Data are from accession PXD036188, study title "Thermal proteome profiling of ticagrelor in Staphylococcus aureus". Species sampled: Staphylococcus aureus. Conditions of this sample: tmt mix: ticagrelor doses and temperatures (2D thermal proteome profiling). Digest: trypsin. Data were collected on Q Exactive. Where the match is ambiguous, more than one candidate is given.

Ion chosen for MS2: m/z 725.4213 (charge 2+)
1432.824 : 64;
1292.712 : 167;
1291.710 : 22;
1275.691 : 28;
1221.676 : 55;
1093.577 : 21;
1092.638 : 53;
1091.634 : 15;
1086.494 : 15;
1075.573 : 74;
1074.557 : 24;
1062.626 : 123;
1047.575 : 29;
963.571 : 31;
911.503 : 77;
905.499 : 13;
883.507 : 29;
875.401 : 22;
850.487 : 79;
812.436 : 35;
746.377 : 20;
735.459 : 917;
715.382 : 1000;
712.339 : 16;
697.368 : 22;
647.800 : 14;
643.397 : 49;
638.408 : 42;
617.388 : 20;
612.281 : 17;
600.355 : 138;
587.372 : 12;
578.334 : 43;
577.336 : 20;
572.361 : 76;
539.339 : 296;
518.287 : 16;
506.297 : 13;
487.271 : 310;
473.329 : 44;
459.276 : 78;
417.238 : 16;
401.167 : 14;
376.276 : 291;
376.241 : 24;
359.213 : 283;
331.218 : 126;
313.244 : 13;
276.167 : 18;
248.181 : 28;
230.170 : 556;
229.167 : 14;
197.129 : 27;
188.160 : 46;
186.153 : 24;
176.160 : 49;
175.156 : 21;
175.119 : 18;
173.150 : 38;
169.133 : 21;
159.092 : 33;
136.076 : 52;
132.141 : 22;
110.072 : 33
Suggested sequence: (tmt)-EQLDPVYK(tmt) (confident)
Mods: a TMT 6/10/11-plex tag on the N-terminus and a TMT 6/10/11-plex tag on K8
Chemical formula: C61[13C]8H110N12[15N]2O19
Mass error: -0.0 ppm
Precursor neutral mass: 1448.828 Da
Ion assignments:
1432.824 : 64 <n/a>;
1292.712 : 167 <n/a>;
1291.710 : 22 <n/a>;
1275.691 : 28 <n/a>;
1221.676 : 55 <n/a>;
1093.577 : 21 <n/a>;
1092.638 : 53 <n/a>;
1091.634 : 15 <y7>;
1086.494 : 15 <n/a>;
1075.573 : 74 <n/a>;
1074.557 : 24 <b7>;
1062.626 : 123 <n/a>;
1047.575 : 29 <n/a>;
963.571 : 31 <y6>;
911.503 : 77 <b6>;
905.499 : 13 <n/a>;
883.507 : 29 <a6>;
875.401 : 22 <n/a>;
850.487 : 79 <y5>;
812.436 : 35 <b5>;
746.377 : 20 <n/a>;
735.459 : 917 <y4>;
715.382 : 1000 <b4>;
712.339 : 16 <n/a>;
697.368 : 22 <b4-H2O>;
647.800 : 14 <n/a>;
643.397 : 49 <n/a>;
638.408 : 42 <y3>;
617.388 : 20 <n/a>;
612.281 : 17 <n/a>;
600.355 : 138 <b3>;
587.372 : 12 <n/a>;
578.334 : 43 <n/a>;
577.336 : 20 <n/a>;
572.361 : 76 <a3>;
539.339 : 296 <y2>;
518.287 : 16 <n/a>;
506.297 : 13 <n/a>;
487.271 : 310 <b2>;
473.329 : 44 <n/a>;
459.276 : 78 <a2>;
417.238 : 16 <y5-NH3²⁺>;
401.167 : 14 <n/a>;
376.276 : 291 <y1>;
376.241 : 24 <n/a>;
359.213 : 283 <b1>;
331.218 : 126 <a1>;
313.244 : 13 <n/a>;
276.167 : 18 <n/a>;
248.181 : 28 <n/a>;
230.170 : 556 <whole tag>;
229.167 : 14 <n/a>;
197.129 : 27 <int. PV>;
188.160 : 46 <n/a>;
186.153 : 24 <n/a>;
176.160 : 49 <n/a>;
175.156 : 21 <n/a>;
175.119 : 18 <n/a>;
173.150 : 38 <n/a>;
169.133 : 21 <int. PV-CO>;
159.092 : 33 <n/a>;
136.076 : 52 <immonium Y>;
132.141 : 22 <n/a>;
110.072 : 33 <n/a>